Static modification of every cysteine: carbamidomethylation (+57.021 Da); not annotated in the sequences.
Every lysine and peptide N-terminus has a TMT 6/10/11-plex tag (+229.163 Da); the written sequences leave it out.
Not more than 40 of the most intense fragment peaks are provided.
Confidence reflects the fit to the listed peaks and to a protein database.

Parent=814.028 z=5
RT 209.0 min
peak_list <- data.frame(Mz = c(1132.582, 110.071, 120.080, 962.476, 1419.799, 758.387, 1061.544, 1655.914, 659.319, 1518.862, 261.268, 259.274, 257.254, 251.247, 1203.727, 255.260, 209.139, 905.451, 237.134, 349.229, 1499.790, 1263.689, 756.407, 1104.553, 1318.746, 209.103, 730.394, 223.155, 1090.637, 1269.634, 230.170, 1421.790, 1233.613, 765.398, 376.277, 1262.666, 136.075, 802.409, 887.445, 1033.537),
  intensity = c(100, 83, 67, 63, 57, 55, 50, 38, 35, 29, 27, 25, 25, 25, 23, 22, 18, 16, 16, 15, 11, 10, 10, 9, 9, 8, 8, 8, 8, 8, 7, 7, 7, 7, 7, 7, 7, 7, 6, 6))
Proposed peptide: EGENVFGVAHIFASFNDTFVHVTDLSGKETIAR
Confidence in the match: 90%
Modified residues: only the fixed ones; Monoisotopic mass: 4065.1002 Da; Share of listed intensity explained: 75%; Backbone bonds with an ion: 14 of 32; Taxon: Mytilus galloprovincialis; Order not shown by the fragments: E1-N4, I11-F12, A13-V20, S26-R33
Fragment annotation:
mz,ion
110.071,immonium H
120.080,immonium F
209.103,int(AH)
209.139,int(VH-CO)
230.170,whole tag
237.134,int(VH)
659.319,b4
730.394,a5
758.387,b5
765.398,b12^2+
887.445,b6-H2O
905.451,b6
962.476,b7
1061.544,b8
1090.637,y8
1132.582,b9
1203.727,y9
1269.634,b10
1318.746,y10
1419.799,y11
1518.862,y12
1655.914,y13

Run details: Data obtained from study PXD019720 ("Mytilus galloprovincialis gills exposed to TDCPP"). Origin (species): Mytilus galloprovincialis. Experimental condition: run type: fraction series; material: gills; mixed conditions: control, solvent control (acetone) and TDCPP 10 µg/L at 7 and 28 days; extract: high pH reversed-phase peptide fraction; fraction: fraction 7. Proteolytic enzyme: trypsin. Instrument = LTQ Orbitrap Elite.